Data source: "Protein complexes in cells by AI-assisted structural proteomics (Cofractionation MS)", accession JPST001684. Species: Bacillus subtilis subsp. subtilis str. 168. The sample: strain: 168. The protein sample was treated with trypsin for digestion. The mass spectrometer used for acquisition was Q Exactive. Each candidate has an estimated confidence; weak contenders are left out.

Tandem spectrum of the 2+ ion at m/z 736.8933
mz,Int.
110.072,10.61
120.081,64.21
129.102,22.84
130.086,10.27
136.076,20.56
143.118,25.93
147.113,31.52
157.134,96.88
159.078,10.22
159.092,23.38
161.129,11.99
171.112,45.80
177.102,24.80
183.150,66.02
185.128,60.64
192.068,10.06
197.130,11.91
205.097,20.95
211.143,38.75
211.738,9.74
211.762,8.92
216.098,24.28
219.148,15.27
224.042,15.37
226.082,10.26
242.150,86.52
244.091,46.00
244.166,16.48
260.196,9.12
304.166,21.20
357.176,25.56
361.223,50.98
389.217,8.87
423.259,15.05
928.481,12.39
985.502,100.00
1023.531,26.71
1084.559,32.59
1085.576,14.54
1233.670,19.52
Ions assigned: 147.11 y1+; 260.20 y2+; 423.26 y3+; 928.48 y8+; 985.50 y9+; 1084.56 y10+; 185.13 b2+; 242.15 b3+; 389.22 b4+; 129.10 y1-H2O+; 130.09 y1-NH3+; 157.13 a2+; 361.22 a4+; 143.12 int. LG-CO; 159.08 int. TG; 171.11 int. LG; 177.10 int. GF-CO; 205.10 int. GF; 304.17 int. GFV; 120.08 imm(F); 136.08 imm(Y)
Putative IDs:
1. ALGFVGGFTGE[+14.0157]YIK	high
Modified residues: methylation on E11
Chemical formula: C71H105N15O19
Intensity explained: 66%
Backbone bonds with an ion: 8 of 13
Protein's organism: Bacillus subtilis
Observed mass: 1471.772 Da
Stretches of unproven order: A1-L2, G7-E11